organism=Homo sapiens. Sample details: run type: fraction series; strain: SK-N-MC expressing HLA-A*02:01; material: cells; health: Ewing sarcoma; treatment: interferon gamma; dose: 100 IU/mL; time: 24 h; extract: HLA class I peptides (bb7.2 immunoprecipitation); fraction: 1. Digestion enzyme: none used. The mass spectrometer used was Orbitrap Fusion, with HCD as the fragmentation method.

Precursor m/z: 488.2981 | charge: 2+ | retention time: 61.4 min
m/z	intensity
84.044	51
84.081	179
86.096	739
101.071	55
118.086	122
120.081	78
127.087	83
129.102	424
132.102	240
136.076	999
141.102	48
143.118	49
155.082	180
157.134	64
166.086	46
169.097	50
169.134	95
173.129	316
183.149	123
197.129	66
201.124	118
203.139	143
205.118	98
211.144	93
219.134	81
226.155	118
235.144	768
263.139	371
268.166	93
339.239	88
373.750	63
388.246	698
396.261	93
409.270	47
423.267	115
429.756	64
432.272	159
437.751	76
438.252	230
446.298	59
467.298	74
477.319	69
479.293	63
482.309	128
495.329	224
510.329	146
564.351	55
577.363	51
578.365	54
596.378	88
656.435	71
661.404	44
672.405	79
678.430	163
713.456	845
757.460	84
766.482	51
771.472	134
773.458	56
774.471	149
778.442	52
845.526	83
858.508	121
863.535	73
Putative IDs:
1. YVGPLKVTV, probability 99%
Theoretical neutral mass: 974.5801 Da; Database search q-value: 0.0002; Protein match: Transcription initiation factor TFIID subunit 2 (TAF2, Q6P1X5)
Identified fragments:
84.044	51	n/a
84.081	179	imm(K-NH3)
86.096	739	imm(L/I)
101.071	55	n/a
118.086	122	y1+
120.081	78	n/a
127.087	83	internal GP-CO
129.102	424	n/a
132.102	240	n/a
136.076	999	imm(Y)
141.102	48	n/a
143.118	49	n/a
155.082	180	internal GP
157.134	64	n/a
166.086	46	n/a
169.097	50	n/a
169.134	95	n/a
173.129	316	n/a
183.149	123	n/a
197.129	66	n/a
201.124	118	y2-H2O+
203.139	143	n/a
205.118	98	n/a
211.144	93	n/a
219.134	81	y2+
226.155	118	n/a
235.144	768	a2+
263.139	371	b2+
268.166	93	internal GPL
339.239	88	n/a
373.750	63	n/a
388.246	698	n/a
396.261	93	internal GPLK
409.270	47	n/a
423.267	115	n/a
429.756	64	b8++
432.272	159	n/a
437.751	76	n/a
438.252	230	n/a
446.298	59	y4+
467.298	74	n/a
477.319	69	n/a
479.293	63	precursor-H2O++
482.309	128	n/a
495.329	224	n/a
510.329	146	n/a
564.351	55	n/a
577.363	51	n/a
578.365	54	n/a
596.378	88	n/a
656.435	71	y6+
661.404	44	n/a
672.405	79	n/a
678.430	163	n/a
713.456	845	y7+
757.460	84	b7+
766.482	51	n/a
771.472	134	n/a
773.458	56	n/a
774.471	149	n/a
778.442	52	n/a
845.526	83	n/a
858.508	121	b8+
863.535	73	n/a
Probably co-isolated: LPKQPPLAL, 2+, precursor 488.81. Ions: y1+ 132.102, y2+ 203.139, b2+ 211.144, b3+ 339.239, b4+ 467.298, y5+ 510.329, b5+ 564.351, b6+ 661.404, y7+ 766.482, b8+ 845.526, y8+ 863.535